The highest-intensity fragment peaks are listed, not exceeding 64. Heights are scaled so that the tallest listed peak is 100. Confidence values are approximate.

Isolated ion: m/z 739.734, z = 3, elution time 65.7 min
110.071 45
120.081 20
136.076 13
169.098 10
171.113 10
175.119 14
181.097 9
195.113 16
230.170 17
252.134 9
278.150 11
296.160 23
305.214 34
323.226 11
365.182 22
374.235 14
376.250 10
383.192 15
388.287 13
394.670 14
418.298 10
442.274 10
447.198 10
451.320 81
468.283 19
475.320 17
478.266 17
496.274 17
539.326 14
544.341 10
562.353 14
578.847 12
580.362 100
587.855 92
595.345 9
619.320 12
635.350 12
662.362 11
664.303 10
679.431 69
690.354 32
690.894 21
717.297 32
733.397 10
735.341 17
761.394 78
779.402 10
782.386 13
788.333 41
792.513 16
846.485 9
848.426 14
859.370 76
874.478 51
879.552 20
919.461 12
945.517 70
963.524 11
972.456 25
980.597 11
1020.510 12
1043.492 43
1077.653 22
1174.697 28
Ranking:
* (tmtpro)-S(ph)MGGAAIAPPTSLVEK(tmtpro)	99%
Modifications: a TMTpro tag on the N-terminus, phosphorylation on S1 and a TMTpro tag on K16
Calculated mass: 2216.1773 Da
Cleavages seen: 12 of 15
From protein: Splicing factor 45 (RBM17, Q96I25)
Neutral mass: 2216.180 Da
Residues the ladder does not order: S1-G4
Annotated peaks: y2 at 580.362; y8(2+) at 587.855; y1 at 451.320; b6-H3PO4 at 761.394; b6 at 859.370; b8-H3PO4 at 945.517; y3 at 679.431; b7-H3PO4 at 874.478; b8 at 1043.492; b5 at 788.333; whole tag at 305.214; b5-H3PO4 at 690.354; b4 at 717.297; y8 at 1174.697; b7 at 972.456; internal-PPT at 296.160; y7 at 1077.653; y5 at 879.552; internal-PPTSL at 496.274; y4 at 792.513; internal-PP at 195.113; internal-PPTS at 383.192; y2-H2O at 562.353; y7(2+) at 539.326; b4-H3PO4 at 619.320; y8-H2O(2+) at 578.847; y6 at 980.597; internal-PPT-H2O at 278.150; internal-AP at 169.098; internal-PPTSLV at 595.345

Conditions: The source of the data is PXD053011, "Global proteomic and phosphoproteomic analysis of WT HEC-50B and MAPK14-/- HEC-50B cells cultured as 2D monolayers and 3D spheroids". organism=Homo sapiens. Sample conditions: strain: HEC-50B; material: cells; time: 12 days culture; extract: phosphopeptides (Fe-NTA enrichment); mixed conditions: wild type and MAPK14 knockout, 2D monolayer and 3D spheroid; fraction: 4. Digest: trypsin. MS/MS on Orbitrap Exploris 480, fragmentation by HCD.